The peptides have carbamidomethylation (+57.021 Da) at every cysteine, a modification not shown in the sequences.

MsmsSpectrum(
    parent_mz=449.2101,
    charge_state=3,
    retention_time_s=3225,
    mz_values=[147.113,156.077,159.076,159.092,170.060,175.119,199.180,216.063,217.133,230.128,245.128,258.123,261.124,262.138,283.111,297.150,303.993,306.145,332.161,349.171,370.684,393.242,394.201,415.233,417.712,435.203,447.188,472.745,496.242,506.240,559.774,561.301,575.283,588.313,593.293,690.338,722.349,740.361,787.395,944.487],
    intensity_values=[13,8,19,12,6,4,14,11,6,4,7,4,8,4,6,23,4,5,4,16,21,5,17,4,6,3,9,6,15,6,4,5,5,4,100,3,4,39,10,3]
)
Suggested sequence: WAWDPEEERK, 99%
Mods: none
Calculated monoisotopic mass: 1344.6099 Da
Error: -1.0 ppm
Explained intensity: 16%
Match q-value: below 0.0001
Taxon: Bos taurus
Precursor neutral mass: 1344.608 Da
Residues the ladder does not order: W1-A2, W3-D4, E7-R9
Peaks accounted for: 147.113 = y(1), 561.301 = y(4), 690.338 = y(5), 787.395 = y(6), 394.201 = y(6)++, 258.123 = b(2), 415.233 = y(3)-NH3, 230.128 = a(2), 159.092 = imm. W
Probable co-eluting peptide: SAFPFSDK, 2+, precursor 449.72. Ions: 159.076 = b(2), 262.138 = y(2), 306.145 = b(3), 349.171 = y(3), 496.242 = y(4), 593.293 = y(5), 740.361 = y(6)

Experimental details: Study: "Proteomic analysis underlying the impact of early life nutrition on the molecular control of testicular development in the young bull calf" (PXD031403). This sample is of Bos taurus origin. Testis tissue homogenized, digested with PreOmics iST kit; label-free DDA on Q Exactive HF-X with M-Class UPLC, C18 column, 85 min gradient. Conditions of this sample: material: testes parenchyma. The digest was prepared with trypsin. The data were collected using HCD fragmentation.